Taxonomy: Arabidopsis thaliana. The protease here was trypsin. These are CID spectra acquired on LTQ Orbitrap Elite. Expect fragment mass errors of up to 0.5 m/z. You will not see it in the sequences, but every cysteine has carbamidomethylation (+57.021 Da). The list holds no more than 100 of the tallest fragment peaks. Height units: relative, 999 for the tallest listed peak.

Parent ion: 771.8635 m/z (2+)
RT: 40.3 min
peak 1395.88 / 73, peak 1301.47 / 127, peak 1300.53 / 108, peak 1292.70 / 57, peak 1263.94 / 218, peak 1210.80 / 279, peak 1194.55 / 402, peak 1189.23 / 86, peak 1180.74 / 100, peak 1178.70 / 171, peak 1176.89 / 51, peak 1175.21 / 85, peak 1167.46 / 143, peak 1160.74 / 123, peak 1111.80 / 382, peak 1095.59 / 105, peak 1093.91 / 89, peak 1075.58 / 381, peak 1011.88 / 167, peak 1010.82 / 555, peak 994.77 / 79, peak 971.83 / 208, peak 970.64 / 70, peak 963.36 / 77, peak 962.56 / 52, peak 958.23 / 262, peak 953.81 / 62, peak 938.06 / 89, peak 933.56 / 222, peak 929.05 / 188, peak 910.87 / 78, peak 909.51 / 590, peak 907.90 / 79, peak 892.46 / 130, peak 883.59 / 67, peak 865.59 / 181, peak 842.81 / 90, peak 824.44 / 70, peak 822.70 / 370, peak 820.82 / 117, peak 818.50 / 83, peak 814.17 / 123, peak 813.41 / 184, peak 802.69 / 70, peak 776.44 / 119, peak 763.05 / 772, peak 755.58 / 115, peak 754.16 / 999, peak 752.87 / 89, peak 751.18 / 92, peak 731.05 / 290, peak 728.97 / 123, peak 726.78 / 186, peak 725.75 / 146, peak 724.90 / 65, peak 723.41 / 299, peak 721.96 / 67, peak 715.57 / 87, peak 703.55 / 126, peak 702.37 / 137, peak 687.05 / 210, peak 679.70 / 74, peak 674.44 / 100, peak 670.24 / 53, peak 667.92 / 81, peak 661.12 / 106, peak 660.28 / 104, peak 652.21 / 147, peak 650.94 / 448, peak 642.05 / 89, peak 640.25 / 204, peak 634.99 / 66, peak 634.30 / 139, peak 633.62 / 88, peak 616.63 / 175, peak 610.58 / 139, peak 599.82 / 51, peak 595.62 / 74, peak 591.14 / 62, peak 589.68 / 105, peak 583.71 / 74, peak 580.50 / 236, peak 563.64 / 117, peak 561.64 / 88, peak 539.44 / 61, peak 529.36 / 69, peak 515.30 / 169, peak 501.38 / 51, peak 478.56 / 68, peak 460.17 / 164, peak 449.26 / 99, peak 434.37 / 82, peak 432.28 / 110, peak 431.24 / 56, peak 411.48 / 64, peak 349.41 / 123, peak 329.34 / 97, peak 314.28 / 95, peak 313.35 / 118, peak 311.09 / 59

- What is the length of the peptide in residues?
  14 amino acid residues.

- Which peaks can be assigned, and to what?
  349.41 y3+
563.64 y5+
723.41 y6+
822.70 y7+
909.51 y8+
1010.82 y9+
1111.80 y10+
1210.80 y11+
670.24 y12++
432.28 b4+
1095.59 b10+
1194.55 b11+
616.63 b6-H2O+
802.69 b8-H2O+
962.56 b9-H2O+
1176.89 b11-H2O+
763.05 precursor-H2O++
1011.88 y9+ isotope

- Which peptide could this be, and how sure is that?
  GFQVTTSVCDVSSR
Probability correct: 0.99
Next best: none close

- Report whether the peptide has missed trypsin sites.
  Zero missed sites.

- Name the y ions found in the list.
  y3, y5, y6, y7, y8, y9, y10, y11 and y12.